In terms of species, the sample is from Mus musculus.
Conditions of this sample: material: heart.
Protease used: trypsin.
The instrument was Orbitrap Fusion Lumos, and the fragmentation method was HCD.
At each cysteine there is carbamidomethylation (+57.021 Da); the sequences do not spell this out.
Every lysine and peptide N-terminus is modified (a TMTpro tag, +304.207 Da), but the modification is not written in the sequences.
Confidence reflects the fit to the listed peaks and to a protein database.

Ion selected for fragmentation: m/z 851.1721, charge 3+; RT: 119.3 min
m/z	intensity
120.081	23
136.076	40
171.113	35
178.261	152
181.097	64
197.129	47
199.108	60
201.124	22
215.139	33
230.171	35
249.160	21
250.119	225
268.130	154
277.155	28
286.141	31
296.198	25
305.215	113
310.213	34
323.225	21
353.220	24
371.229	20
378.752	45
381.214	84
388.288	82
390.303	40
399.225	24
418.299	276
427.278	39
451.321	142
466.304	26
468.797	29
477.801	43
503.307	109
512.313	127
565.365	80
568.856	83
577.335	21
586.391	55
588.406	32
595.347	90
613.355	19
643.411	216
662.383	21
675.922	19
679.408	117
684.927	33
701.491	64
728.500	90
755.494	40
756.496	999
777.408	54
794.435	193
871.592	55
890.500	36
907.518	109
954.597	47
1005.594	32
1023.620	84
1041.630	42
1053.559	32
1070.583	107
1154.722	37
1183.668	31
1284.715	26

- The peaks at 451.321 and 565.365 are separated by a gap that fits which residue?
  The peaks are 114.044 apart, matching asparagine (N) with residue mass 114.043.

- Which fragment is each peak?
  m/z 451.321: y1 +K
m/z 565.365: y2 +N
m/z 679.408: y3 +N
m/z 794.435: y4 +D
m/z 907.518: y5 +L
m/z 1070.583: y6 +Y
m/z 1183.668: y7 +L
m/z 1284.715: y8 +T
m/z 418.299: b1 +L
m/z 586.391: b3 +PA
m/z 643.411: b4 +G
m/z 756.496: b5 +L
m/z 954.597: b7 +PT
m/z 1041.630: b8 +S
m/z 1154.722: b9 +L
m/z 662.383: y3-NH3
m/z 777.408: y4-NH3
m/z 890.500: y5-NH3
m/z 1053.559: y6-NH3
m/z 1023.620: b8-H2O
m/z 390.303: a1
m/z 728.500: a5
m/z 171.113: int. GL
m/z 181.097: int. PT-H2O
m/z 197.129: int. LT-H2O
m/z 199.108: int. PT
m/z 201.124: int. SL
m/z 215.139: int. LT
m/z 249.160: int. LY-CO
m/z 268.130: int. PTS-H2O
m/z 277.155: int. LY
m/z 286.141: int. PTS
m/z 399.225: int. LPTS
m/z 512.313: int. PTSLL
m/z 613.355: int. PTSLLT
m/z 136.076: Y immonium
m/z 305.215: tag ion

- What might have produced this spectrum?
  1) LPAGLPTSLLTLYLDNNK, confident, 99%

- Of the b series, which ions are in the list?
  b1, b3, b4, b5, b7, b8 and b9.

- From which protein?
  Lumican (Lum, P51885), residues 199 to 216.

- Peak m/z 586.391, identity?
  m/z 586.391, ion b3, the first 3 residues (LPA), charge 1+.